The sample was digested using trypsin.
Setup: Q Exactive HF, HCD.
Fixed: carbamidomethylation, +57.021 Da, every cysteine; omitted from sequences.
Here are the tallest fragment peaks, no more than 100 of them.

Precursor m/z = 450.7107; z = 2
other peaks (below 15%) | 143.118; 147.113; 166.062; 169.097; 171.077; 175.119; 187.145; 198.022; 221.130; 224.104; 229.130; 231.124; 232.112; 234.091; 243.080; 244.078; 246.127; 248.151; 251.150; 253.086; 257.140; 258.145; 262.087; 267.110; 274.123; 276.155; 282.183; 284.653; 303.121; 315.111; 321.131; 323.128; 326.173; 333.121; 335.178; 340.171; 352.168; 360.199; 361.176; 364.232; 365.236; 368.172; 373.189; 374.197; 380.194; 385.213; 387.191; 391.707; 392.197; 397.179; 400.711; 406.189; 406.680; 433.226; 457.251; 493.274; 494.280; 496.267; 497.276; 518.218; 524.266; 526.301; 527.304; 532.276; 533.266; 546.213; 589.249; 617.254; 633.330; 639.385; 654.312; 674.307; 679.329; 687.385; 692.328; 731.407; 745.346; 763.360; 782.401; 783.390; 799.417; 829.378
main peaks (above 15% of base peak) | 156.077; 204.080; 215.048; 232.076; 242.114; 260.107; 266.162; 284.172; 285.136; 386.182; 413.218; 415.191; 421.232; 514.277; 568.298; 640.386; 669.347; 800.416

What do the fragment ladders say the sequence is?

From precursor m/z 450.7107 and charge 2+, the neutral mass comes to 899.407 Da.

Here is the y series, read from the C-terminus and starting from water plus a proton (19.018):
y1 156.077: +137.059 = H
y2 284.172: +128.095 = K
y3 421.232: +137.060 = H
y4 568.298: +147.066 = F
y5 669.347: +101.049 = T
y6 829.378: +160.031 = C(+57.02)
From the end of the y ladder to the whole peptide (MH+): 71.04 = A

From a start of one proton (1.007), the b ions read from the N-terminal end:
b2 232.076: +231.069 = possibly A + C(+57.02)
b3 333.121: +101.045 = T
b5 617.254: +284.133 = possibly F + H
b6 745.346: +128.092 = K
Delta mass, final b ion to full peptide (MH+ minus water): 137.06 = H

The peptide comes out as ACTFHKH, calculated mass 899.407 Da.

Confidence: 0.99
Peak labels: {"y1": 156.077, "a2": 204.080, "b2": 232.076, "y2-H2O": 266.162, "y2": 284.172, "y4++": 284.653, "b3-H2O": 315.111, "y5-H2O++": 326.173, "b3": 333.121, "y5++": 335.178, "internal-TFH-H2O": 368.172, "internal-TFH": 386.182, "y6-H2O++": 406.189, "y6-NH3++": 406.680, "y6++": 415.191, "y3": 421.232, "internal-TFHK": 514.277, "internal-CTFH": 546.213, "y4": 568.298, "b5": 617.254, "y5": 669.347, "b6": 745.346, "y6": 829.378}